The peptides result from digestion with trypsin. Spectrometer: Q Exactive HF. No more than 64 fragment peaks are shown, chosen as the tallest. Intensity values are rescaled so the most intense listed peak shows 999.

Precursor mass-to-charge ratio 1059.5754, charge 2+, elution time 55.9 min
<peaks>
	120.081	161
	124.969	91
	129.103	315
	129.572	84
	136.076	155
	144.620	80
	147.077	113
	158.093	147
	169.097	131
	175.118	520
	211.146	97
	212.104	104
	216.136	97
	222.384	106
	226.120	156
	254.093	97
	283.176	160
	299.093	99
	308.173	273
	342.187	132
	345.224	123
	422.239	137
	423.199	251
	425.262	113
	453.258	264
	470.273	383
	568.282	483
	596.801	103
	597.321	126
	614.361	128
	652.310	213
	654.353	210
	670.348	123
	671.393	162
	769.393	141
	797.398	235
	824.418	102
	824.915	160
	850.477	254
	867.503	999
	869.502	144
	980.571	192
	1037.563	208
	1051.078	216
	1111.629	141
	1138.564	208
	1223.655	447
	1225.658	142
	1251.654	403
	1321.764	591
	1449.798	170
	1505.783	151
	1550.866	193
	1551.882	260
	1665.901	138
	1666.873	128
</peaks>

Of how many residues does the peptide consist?
It has 22 residues.

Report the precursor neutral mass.
Take the m/z, subtract 1.00728, multiply what remains by 2, and you get 2117.136 Da.

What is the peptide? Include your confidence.
GAPARDTGAPIMIPVGPATLGR
Est. probability: 0.99
Could also be: nothing close

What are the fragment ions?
{"y1": 175.12, "y3": 345.22, "y6": 614.36, "y7": 671.39, "y9": 867.50, "y10": 980.57, "y11": 1111.63, "y13": 1321.76, "y16": 1550.87, "y17": 1665.90, "b3": 226.12, "b5": 453.26, "b6": 568.28, "b9": 797.40, "b12": 1138.56, "b13": 1251.65, "y1-NH3": 158.09, "y7-NH3": 654.35, "y9-NH3": 850.48, "b7-NH3": 652.31, "a5": 425.26, "a9": 769.39, "a13": 1223.66, "prec-NH3²⁺": 1051.08, "internal AP": 169.10, "internal PI": 211.15, "internal PIM": 342.19, "internal PVGPA": 422.24, "y16 isotope": 1551.88}

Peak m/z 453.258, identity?
The annotation at m/z 453.258 is b5, which stands for the first 5 residues (GAPAR), charge 1+.

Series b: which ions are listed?
b3, b5, b6, b9, b12 and b13.

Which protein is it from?
ATP synthase subunit beta (ALT_6873, A0AAN4PNT8, Aspergillus lentulus), residues 111 to 132.